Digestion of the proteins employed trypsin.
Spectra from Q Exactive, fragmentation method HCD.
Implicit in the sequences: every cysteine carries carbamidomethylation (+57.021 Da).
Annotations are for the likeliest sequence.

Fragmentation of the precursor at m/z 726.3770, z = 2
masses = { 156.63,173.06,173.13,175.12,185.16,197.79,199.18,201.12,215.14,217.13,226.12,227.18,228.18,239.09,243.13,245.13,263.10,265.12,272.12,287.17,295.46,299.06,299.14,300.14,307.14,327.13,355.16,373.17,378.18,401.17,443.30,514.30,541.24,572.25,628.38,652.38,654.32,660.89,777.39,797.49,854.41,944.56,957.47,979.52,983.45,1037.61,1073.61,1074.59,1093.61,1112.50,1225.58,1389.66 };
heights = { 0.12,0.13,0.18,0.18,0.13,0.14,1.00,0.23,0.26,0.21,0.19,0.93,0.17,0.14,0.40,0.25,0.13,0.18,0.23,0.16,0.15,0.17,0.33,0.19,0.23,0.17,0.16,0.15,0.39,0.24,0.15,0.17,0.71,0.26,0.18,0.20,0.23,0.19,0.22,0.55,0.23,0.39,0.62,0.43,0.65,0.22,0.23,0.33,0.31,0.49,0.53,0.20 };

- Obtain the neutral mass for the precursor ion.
  Taking the proton mass 1.00728 off the m/z and then multiplying by 2 gives 1450.739 Da.

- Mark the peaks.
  {"a2": 199.18, "b2": 227.18, "y2": 307.14, "y3": 378.18, "y4": 541.24, "y5": 654.32, "y7": 854.41, "y8": 983.45, "y9": 1112.50, "y10": 1225.58}

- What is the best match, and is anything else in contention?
  LLLEEEAIYACK
ID confidence: 0.99
Competing matches: n/a